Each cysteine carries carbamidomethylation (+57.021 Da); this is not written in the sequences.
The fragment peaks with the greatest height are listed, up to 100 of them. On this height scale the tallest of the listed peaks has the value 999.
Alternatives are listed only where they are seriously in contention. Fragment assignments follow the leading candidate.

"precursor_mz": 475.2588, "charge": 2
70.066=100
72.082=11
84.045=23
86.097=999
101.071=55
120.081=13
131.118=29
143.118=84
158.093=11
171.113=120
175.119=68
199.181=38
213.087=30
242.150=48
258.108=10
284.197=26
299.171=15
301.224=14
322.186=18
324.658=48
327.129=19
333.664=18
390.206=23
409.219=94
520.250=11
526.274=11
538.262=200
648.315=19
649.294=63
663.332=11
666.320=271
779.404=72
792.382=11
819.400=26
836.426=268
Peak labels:
| m/z | ion |
|---|---|
| 175.12 | y1 |
| 322.19 | y2 |
| 409.22 | y3 |
| 538.26 | y4 |
| 666.32 | y5 |
| 333.66 | y5^2+ |
| 779.40 | y6 |
| 390.21 | y6^2+ |
| 836.43 | y7 |
| 171.11 | b2 |
| 284.20 | b3 |
| 158.09 | y1-NH3 |
| 520.25 | y4-H2O |
| 648.32 | y5-H2O |
| 649.29 | y5-NH3 |
| 324.66 | y5-H2O^2+ |
| 819.40 | y7-NH3 |
| 143.12 | a2 |
| 242.15 | internal-LQ |
| 258.11 | internal-QE |
| 299.17 | internal-GLQ |
| 84.05 | imm. E-H2O |
| 86.10 | imm. L/I |
| 101.07 | imm. Q |
| 120.08 | imm. F |
Top hit: LGLQESFR
Posterior probability: 0.99
Lower-ranked matches: none found
Elemental formula: C42H68N12O13 | Theoretical neutral mass: 948.5029 Da | Mass error: +0.2 ppm | Share of listed intensity explained: 91% | Source protein: TonB-dependent receptor (EHO51_01055, A0A3G8M1A0) | Location: 398-405 | Observed mass: 948.503 Da | Order not fixed by the main ion series: none

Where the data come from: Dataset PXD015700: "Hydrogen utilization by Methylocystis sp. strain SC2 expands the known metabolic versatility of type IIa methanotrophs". The sample was obtained from Methylocystis hydrogenophila. The sample: strain: SC2; material: cells. Proteolysis: trypsin. Data were collected on Q Exactive.